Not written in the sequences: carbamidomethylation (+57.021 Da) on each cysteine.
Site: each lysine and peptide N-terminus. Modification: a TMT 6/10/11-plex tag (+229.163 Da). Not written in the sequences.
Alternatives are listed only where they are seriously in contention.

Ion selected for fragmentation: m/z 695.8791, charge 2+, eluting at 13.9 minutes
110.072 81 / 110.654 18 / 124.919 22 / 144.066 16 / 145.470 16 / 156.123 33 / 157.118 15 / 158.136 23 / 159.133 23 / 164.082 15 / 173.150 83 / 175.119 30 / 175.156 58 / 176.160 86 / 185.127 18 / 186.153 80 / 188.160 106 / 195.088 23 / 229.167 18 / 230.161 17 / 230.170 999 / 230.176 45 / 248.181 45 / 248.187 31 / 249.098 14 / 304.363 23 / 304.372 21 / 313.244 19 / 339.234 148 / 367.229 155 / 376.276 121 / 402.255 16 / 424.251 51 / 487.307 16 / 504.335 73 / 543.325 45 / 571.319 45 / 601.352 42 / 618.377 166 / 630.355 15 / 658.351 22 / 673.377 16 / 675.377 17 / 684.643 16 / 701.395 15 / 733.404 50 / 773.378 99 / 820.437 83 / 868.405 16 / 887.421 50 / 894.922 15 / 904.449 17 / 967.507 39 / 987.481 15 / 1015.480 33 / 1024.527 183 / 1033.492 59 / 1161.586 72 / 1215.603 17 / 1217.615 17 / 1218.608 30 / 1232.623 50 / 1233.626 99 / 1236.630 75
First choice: HGFSDNQK - 0.99
Modifications: only the fixed ones | Formula: C55[13C]8H97N15[15N]2O18 | Mass error: +2.1 ppm | Intensity explained: 64% | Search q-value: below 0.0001 | Source protein: PEST proteolytic signal-containing nuclear protein (PCNP, Q8WW12) | Species: Homo sapiens | Precursor neutral mass: 1389.744 Da
What each peak is: 376.276 y1 | 504.335 y2 | 618.377 y3 | 733.404 y4 | 820.437 y5 | 967.507 y6 | 1024.527 y7 | 367.229 b1 | 424.251 b2 | 571.319 b3 | 658.351 b4 | 773.378 b5 | 887.421 b6 | 1015.480 b7 | 487.307 y2-NH3 | 601.352 y3-NH3 | 339.234 a1 | 543.325 a3 | 630.355 a4 | 987.481 a7 | 110.072 imm(H) | 230.170 whole tag

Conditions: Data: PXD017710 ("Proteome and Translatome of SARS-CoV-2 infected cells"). Taxonomy: Homo sapiens. Conditions of this sample: run type: fraction series; material: cells; fraction: 4. Protein cleavage by trypsin. Instrument: Q Exactive HF; fragmentation: HCD.